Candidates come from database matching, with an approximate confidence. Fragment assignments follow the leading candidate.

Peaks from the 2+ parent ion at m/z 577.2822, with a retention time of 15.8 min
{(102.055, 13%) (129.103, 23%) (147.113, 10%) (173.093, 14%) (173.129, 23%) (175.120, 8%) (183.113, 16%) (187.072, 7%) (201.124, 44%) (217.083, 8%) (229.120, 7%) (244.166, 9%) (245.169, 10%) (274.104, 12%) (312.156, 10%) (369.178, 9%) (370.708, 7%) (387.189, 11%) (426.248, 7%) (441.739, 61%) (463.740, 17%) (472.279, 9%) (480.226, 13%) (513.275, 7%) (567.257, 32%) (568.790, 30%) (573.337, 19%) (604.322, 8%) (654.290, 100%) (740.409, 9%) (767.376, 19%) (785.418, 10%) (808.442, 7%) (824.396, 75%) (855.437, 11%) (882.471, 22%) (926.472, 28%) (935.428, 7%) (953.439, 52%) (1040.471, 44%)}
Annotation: 175.120: y1+ | 480.226: y4+ | 567.257: y5+ | 654.290: y6+ | 767.376: y7+ | 824.396: y8+ | 953.439: y9+ | 1040.471: y10+ | 201.124: b2+ | 387.189: b4+ | 935.428: y9-H2O+ | 183.113: b2-H2O+ | 312.156: b3-H2O+ | 369.178: b4-H2O+ | 173.129: a2+ | 187.072: int(EG) | 217.083: int(SE) | 274.104: int(SEG) | 102.055: imm. E
First choice: LSEGLSSSMSR
P(correct): 0.99
Modified residues: none | Elemental formula: C45H80N14O19S | Precursor error: +4.6 ppm | Matched intensity: 61% | Bond coverage: 8 of 10 | Protein match: Phosphate acyltransferase (plsX, Q72CS5) | Location: 238-248

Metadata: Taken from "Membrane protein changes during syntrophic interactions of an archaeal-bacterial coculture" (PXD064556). Organisms in this study: Nitratidesulfovibrio vulgaris str. Hildenborough and Methanococcus maripaludis S2. The sample: material: whole cells; medium: CCMA medium, anaerobic, 37 °C; time: stationary phase. Cleavage enzyme: trypsin. Instrument: Orbitrap Exploris 480; fragmentation: HCD.